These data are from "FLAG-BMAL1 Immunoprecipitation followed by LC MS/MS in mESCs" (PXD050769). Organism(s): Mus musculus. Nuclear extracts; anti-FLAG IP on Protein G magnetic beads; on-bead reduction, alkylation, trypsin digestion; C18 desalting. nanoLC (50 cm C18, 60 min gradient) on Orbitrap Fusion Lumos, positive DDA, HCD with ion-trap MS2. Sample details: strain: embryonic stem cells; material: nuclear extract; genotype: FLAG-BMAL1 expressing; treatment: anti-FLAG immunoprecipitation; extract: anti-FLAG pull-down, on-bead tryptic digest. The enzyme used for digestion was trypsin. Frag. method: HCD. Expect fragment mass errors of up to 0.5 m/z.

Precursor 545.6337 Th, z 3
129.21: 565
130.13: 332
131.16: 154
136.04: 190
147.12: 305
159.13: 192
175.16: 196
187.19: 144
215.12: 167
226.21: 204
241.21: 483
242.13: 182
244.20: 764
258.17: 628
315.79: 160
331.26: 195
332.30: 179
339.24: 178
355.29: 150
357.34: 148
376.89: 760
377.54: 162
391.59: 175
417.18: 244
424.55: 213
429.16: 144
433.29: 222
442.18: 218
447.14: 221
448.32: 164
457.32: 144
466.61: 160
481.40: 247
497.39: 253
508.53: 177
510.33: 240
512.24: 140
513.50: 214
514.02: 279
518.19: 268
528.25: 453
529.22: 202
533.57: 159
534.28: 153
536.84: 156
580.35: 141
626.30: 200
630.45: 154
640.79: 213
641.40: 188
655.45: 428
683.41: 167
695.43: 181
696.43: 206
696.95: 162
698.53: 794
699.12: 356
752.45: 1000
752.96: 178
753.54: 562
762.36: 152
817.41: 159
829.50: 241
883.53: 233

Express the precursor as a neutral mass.
1633.879 Da, from (m/z − 1.00728) × 3.

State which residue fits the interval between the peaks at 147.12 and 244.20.
A difference of 97.08 is observed; it matches proline (P), residue mass 97.05.

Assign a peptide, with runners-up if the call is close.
{"TRPPKDSTPGSGPLPK": "firm, 99%"}

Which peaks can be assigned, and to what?
752.45	y8
244.20	y2
376.89	y8++
258.17	b2
129.21	y1-H2O
528.25	y11++
655.45	y7
147.12	y1
510.33	b10-H2O++
883.53	b8
433.29	b8-H2O++
442.18	b8++
640.79	y13++
696.43	b14++
226.21	y2-H2O
695.43	b6
355.29	b3
357.34	y3
580.35	b5

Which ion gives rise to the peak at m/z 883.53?
You are looking at b8 at m/z 883.53, which corresponds to the first 8 residues (TRPPKDST), charge 1+.

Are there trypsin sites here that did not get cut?
Missed cleavages: 1; C-terminal to K5.

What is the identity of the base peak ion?
m/z 752.45 is assigned as y8, that is, the last 8 residues (PGSGPLPK), charge 1+.

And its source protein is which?
Splicing factor, arginine/serine-rich 19 (Scaf1, Q5U4C3), residues 744 to 759.